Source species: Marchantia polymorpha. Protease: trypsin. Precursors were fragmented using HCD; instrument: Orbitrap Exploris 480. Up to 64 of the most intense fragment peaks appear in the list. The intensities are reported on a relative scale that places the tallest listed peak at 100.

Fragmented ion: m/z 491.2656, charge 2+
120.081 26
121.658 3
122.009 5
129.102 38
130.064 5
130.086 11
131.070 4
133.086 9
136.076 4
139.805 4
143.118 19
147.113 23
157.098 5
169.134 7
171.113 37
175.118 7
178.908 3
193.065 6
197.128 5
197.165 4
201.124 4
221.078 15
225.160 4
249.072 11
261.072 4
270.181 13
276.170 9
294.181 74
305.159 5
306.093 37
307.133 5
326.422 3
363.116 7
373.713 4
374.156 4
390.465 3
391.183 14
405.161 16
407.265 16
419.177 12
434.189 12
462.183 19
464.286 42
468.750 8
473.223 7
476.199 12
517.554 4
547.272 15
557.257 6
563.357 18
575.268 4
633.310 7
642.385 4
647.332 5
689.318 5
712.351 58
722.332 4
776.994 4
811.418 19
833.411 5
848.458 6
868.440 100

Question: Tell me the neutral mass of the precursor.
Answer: In daltons, 980.517, from (m/z − 1.00728) × 2.

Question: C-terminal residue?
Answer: Lysine, K.

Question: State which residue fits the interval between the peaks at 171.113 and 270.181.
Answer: The separation is 99.068, consistent with valine (V) at residue mass 99.068.

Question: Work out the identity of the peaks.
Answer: 147.113 -> y1 +K; 294.181 -> y2 +F; 407.265 -> y3 +I; 464.286 -> y4 +G; 563.357 -> y5 +V; 712.351 -> y6 +C(mmts); 811.418 -> y7 +V; 868.440 -> y8 +G; 171.113 -> b2 +IG; 270.181 -> b3 +V; 419.177 -> b4 +C(mmts); 575.268 -> b6 +VG; 129.102 -> y1-H2O; 130.086 -> y1-NH3; 276.170 -> y2-H2O; 557.257 -> b6-H2O; 143.118 -> a2; 391.183 -> a4; 547.272 -> a6; 157.098 -> internal GV; 221.078 -> internal VC(mmts)-CO; 249.072 -> internal VC(mmts); 306.093 -> internal GVC(mmts); 405.161 -> internal GVC(mmts)V; 120.081 -> F immonium

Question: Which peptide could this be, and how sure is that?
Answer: IGVC(mmts)VGIFK
Confidence: high

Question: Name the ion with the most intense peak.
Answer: For m/z 868.440, the assignment is y8: the last 8 residues (GVCVGIFK), charge 1+.